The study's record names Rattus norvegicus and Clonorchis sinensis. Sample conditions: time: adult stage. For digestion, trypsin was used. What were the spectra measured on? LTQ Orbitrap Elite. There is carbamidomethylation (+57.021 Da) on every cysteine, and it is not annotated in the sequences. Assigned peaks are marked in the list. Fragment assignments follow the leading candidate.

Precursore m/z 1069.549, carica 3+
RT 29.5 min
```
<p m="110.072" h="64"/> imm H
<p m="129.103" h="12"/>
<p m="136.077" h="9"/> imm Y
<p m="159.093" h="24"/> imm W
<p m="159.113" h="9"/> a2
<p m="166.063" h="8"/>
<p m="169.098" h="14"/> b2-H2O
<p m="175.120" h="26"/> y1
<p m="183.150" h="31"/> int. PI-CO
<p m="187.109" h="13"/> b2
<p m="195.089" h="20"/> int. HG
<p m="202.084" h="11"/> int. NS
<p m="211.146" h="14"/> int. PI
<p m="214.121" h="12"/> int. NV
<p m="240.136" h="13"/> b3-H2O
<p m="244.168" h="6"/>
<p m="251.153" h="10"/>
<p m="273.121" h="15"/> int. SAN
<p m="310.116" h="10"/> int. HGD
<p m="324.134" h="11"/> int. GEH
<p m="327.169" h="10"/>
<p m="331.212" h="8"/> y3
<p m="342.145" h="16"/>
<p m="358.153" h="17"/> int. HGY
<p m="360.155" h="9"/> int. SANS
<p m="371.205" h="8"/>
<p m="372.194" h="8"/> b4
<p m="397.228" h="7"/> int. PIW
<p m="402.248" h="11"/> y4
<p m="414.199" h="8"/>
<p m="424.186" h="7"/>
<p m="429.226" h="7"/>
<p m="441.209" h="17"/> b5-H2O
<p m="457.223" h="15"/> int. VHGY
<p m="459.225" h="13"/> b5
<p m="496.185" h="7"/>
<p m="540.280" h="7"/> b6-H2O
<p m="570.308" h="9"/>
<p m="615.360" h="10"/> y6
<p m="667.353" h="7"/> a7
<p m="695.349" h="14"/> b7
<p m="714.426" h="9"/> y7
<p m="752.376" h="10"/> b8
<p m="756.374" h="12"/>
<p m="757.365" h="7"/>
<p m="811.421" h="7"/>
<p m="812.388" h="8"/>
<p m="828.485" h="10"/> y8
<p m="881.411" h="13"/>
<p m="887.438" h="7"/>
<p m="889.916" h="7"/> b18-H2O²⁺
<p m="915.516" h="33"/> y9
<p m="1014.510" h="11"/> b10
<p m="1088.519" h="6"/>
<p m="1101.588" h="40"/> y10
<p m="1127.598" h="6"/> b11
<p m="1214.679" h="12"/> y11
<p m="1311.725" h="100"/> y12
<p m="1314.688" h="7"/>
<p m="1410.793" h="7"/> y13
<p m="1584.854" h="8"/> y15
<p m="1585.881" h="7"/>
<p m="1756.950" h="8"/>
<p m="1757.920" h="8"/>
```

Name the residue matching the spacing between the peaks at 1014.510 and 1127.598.
The gap amounts to 113.088; the matching residue is leucine or isoleucine (L/I) at residue mass 113.084.

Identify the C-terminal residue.
Arginine, i.e. R.

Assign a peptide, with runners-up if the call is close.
{"VSANSVHGYVIGEHGDSSVPIWSNVNVAGVR": "confident, 99%"}

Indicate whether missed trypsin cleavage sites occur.
No.

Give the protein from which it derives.
L-lactate dehydrogenase (B2KYE3, Clonorchis sinensis), residues 177 to 207; it is shared, with other genes numbering 1.